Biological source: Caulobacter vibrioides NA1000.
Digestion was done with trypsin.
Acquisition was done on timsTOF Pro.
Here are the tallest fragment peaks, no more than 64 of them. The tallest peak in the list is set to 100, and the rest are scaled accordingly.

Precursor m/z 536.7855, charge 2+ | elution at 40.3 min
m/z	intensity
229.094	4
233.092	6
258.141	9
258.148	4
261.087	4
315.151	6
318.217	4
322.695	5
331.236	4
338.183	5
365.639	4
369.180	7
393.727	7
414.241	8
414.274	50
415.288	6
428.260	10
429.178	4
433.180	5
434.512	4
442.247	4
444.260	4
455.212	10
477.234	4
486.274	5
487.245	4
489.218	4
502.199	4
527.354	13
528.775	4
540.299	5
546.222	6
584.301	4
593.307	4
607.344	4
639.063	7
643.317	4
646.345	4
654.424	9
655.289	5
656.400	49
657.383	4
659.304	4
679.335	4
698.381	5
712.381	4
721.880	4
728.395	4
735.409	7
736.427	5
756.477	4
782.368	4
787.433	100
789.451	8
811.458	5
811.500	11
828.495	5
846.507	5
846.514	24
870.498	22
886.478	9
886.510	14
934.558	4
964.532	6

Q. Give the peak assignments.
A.
y4: 414.274
y5: 527.354
y6: 656.400
y7: 787.433
y8: 886.510
b5: 546.222
b6: 659.304
a3: 258.148

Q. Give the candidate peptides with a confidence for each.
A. DAVMEIPGLK
Probability: 99%